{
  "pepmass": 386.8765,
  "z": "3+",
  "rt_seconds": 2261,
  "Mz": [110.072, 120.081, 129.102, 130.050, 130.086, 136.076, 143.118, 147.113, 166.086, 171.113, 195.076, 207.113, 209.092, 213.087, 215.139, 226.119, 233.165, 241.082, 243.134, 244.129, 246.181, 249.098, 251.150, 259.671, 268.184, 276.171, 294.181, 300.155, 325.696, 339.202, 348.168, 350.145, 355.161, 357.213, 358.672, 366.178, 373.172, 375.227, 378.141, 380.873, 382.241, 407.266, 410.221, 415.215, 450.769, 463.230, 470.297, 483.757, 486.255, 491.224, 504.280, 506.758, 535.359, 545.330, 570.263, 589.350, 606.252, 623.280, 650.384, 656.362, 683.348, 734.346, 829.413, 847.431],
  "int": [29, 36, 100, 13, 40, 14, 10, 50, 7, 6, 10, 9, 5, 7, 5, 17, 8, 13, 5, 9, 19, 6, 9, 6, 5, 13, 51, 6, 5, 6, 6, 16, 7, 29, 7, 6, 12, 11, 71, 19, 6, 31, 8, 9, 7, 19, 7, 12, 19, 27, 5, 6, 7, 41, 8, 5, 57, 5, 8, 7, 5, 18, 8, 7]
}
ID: EEHLDKIFK
How sure: very strong
PTMs: none
Monoisotopic mass: 1157.6081 Da
Precursor mass error: -0.3 ppm
Bond coverage: 7 of 8
Species: Homo sapiens
Precursor neutral mass: 1157.608 Da
Residues whose order the peaks leave open: none
Peak assignments: {"110.072": "imm. H", "120.081": "imm. F", "129.102": "y1-H2O", "130.086": "y1-NH3", "147.113": "y1", "241.082": "b2-H2O", "244.129": "int(DK)", "251.150": "int(HL)", "259.671": "y4-NH3++", "268.184": "y4++", "276.171": "y2-H2O", "294.181": "y2", "325.696": "y5++", "357.213": "int(LDK)", "366.178": "int(HLD)", "378.141": "b3-H2O", "380.873": "parent-H2O+++", "382.241": "y6++", "407.266": "y3", "450.769": "y7++", "470.297": "int(LDKI)", "491.224": "b4-H2O", "504.280": "int(DKIF)", "506.758": "b8++", "535.359": "y4", "606.252": "b5-H2O", "650.384": "y5", "734.346": "b6-H2O", "847.431": "b7-H2O"}

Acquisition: The biological source of the sample is Homo sapiens. The peptides come from proteins digested with trypsin. Spectra were acquired by HCD fragmentation.